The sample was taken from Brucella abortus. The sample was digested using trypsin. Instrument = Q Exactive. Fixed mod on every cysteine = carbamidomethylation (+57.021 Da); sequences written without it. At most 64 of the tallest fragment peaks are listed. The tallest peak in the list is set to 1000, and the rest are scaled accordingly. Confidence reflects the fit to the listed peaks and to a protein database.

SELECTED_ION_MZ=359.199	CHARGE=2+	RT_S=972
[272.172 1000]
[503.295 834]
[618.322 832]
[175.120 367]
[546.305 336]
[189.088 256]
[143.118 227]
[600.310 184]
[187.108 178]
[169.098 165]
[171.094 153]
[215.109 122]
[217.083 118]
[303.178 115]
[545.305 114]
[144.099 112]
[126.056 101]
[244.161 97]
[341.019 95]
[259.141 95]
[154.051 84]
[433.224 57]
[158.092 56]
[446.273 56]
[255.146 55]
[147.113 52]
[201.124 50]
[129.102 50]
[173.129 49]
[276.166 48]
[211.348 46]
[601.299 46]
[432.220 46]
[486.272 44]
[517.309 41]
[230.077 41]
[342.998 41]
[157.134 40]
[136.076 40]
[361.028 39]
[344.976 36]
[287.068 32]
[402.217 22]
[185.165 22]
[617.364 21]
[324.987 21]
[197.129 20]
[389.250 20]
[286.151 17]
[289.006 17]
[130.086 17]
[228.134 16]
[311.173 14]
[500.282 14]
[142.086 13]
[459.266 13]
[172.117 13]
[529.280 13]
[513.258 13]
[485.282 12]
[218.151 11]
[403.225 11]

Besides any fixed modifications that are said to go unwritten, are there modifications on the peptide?
No, there is none to report.

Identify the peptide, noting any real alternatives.
VDGGLTR - secure, 99%

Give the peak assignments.
175.120 = y_1, 276.166 = y_2, 389.250 = y_3, 446.273 = y_4, 503.295 = y_5, 618.322 = y_6, 158.092 = y_1-NH3, 259.141 = y_2-NH3, 485.282 = y_5-H2O, 486.272 = y_5-NH3, 600.310 = y_6-H2O, 601.299 = y_6-NH3, 187.108 = a_2, 228.134 = int(GGL), 230.077 = int(DGG)

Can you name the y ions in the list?
y1, y2, y3, y4, y5 and y6.

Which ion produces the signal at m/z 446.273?
Ion: y_4. m/z: 446.273. Corresponds to the last 4 residues (GLTR), charge 1+.

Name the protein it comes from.
Oxidoreductase, short-chain dehydrogenase/reductase family (BruAb1_0734, Q57E26), residues 226 to 232.